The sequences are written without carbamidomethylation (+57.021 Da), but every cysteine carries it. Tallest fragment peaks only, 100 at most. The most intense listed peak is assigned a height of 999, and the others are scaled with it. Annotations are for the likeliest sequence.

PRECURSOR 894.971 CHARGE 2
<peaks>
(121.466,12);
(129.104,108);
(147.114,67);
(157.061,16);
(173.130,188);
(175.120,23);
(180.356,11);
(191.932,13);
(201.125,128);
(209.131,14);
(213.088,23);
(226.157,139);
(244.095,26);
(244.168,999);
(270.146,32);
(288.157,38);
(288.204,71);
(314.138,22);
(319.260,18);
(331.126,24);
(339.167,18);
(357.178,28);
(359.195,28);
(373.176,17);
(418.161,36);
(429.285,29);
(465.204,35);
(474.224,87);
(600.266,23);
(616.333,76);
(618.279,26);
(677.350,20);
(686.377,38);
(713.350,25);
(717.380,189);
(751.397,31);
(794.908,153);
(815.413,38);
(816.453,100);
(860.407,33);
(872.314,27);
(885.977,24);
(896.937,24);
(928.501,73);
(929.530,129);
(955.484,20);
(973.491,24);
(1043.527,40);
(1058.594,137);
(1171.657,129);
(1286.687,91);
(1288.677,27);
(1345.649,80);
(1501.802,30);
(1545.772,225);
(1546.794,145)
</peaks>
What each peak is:
147.11 → y1 +K
244.17 → y2 +P
359.20 → y3 +D
616.33 → y5 +KE
717.38 → y6 +T
816.45 → y7 +V
929.53 → y8 +L
1171.66 → y10 +LE
1286.69 → y11 +D
1501.80 → y13 +SQ
751.40 → y13++
794.91 → y14++ +S
201.13 → b2 +SL
288.16 → b3 +S
618.28 → b6 +SQD
860.41 → b8 +LE
973.49 → b9 +L
1545.77 → b14
129.10 → y1-H2O
226.16 → y2-H2O
270.15 → b3-H2O
357.18 → b4-H2O
600.27 → b6-H2O
713.35 → b7-H2O
955.48 → b9-H2O
173.13 → a2
885.98 → parent-H2O++
213.09 → DP internal
244.10 → QD internal
331.13 → SQD internal
373.18 → KED internal
418.16 → SSQD internal
474.22 → TKED internal
Assignment: SLSSQDLELVTKEDPK (99%)
Mods: none
Chemical formula: C76H129N19O30
Share of listed intensity explained: 78%
Bonds covered: 11 of 15
Measured neutral mass: 1787.927 Da
Stretches of unproven order: S1-L2, S4-Q5, L7-E8, K12-E13

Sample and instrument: Material from Homo sapiens was analysed. How were the ions fragmented? By HCD.